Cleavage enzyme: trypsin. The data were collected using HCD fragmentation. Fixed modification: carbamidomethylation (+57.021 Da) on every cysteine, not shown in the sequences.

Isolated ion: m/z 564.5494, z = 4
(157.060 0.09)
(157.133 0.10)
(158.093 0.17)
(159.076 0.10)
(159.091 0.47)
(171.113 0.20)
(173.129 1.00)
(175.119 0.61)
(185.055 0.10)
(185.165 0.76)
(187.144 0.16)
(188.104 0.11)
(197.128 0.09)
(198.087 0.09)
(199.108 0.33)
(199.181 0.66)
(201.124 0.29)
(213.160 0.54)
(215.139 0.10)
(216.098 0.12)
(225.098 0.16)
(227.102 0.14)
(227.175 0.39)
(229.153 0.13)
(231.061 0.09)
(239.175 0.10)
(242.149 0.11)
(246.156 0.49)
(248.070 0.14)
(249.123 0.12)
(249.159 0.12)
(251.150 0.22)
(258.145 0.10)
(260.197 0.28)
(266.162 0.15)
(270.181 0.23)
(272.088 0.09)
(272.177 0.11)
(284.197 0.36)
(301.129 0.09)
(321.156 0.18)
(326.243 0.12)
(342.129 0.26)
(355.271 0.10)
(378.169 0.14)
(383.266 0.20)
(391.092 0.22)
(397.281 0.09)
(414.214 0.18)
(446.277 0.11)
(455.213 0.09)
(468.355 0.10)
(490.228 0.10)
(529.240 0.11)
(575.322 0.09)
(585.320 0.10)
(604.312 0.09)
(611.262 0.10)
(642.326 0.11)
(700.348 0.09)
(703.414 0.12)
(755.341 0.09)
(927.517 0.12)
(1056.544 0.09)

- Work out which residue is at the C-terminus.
  K, that is, lysine.

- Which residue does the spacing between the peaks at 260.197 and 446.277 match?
  The gap comes to 186.080. The residue that fits is tryptophan (W), residue mass 186.079.

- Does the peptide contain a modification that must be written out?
  Modifications to report: none.

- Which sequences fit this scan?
  * VLLLGLSCDDLESHKEWIK - very high, 99%

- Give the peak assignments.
  imm(W) = 159.091, a2 = 185.165, b2 = 213.160, int GLS = 258.145, y2 = 260.197, int LLG = 284.197, b3 = 326.243, int CDD = 391.092, int LLLG = 397.281, y3 = 446.277, y4 = 575.322, y9++ = 585.320, y11++ = 700.348, y5 = 703.414, y8 = 1056.544

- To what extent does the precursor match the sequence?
  Against the calculated m/z of 564.5490, the error is +0.8 ppm.

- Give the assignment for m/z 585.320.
  Peak m/z 585.320 -> y9++: the last 9 residues (LESHKEWIK), charge 2+.